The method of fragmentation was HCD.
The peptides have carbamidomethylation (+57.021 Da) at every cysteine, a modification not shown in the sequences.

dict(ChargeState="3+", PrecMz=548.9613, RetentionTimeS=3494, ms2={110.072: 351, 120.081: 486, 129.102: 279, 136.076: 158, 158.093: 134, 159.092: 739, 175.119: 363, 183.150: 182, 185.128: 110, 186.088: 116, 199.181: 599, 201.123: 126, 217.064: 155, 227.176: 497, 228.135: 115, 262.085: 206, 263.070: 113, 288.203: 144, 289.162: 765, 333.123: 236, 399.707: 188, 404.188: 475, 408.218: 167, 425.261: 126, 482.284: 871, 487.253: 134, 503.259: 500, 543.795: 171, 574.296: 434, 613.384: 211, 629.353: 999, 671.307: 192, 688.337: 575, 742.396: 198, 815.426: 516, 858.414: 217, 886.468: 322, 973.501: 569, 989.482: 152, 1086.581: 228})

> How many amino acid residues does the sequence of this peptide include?
Residues: 14.

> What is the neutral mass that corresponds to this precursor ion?
1643.862 Da = 3 × (m/z − 1.00728).

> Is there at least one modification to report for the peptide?
Yes. Reportable: oxidation on M1.

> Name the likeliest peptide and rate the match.
M[Oxidation]NALLLSAWFGHLR
P(correct): 99%

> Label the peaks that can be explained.
- 175.119: y1 +R
- 288.203: y2 +L
- 425.261: y3 +H
- 482.284: y4 +G
- 629.353: y5 +F
- 815.426: y6 +W
- 408.218: y6^2+
- 886.468: y7 +A
- 973.501: y8 +S
- 487.253: y8^2+
- 1086.581: y9 +L
- 543.795: y9^2+
- 262.085: b2 +M[Oxidation]N
- 333.123: b3 +A
- 158.093: y1-NH3
- 399.707: y6-NH3^2+
- 185.128: internal AL
- 186.088: internal NA
- 199.181: internal LL-CO
- 201.123: internal LS
- 227.176: internal LL
- 110.072: imm(H)
- 120.081: imm(F)
- 159.092: imm(W)

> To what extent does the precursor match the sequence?
m/z calculated: 548.9608. Resulting error: +0.9 ppm.

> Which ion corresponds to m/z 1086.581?
Ion y9 is the peak at m/z 1086.581: the last 9 residues (LSAWFGHLR), charge 1+.